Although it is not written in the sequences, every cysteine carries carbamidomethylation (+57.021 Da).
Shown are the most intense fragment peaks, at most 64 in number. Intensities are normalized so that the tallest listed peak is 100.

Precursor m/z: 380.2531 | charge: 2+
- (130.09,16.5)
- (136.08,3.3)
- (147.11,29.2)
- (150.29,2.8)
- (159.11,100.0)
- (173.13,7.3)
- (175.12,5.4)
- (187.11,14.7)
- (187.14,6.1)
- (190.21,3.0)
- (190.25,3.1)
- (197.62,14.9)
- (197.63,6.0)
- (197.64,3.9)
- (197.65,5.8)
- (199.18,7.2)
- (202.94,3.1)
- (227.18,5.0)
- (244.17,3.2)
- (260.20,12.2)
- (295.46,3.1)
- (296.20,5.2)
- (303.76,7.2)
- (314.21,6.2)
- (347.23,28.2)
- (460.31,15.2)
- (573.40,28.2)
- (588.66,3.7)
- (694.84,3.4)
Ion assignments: {"y1-NH3": 130.09, "y1": 147.11, "a2": 159.11, "b2": 187.11, "internal LI-CO": 199.18, "internal LI": 227.18, "y2": 260.20, "internal LIS-H2O": 296.20, "internal LIS": 314.21, "y3": 347.23, "y4": 460.31, "y5": 573.40}
Rank 1: SVLISLK
Match confidence: 98%
PTMs: none
Calculated mass: 758.4902 Da
Precursor error: +1.9 ppm
Measured neutral mass: 758.492 Da
Stretches of unproven order: S1-V2

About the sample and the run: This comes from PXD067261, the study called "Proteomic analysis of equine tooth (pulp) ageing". The sample is from Equus caballus. Digestion: trypsin. Analysis was carried out on Q Exactive HF.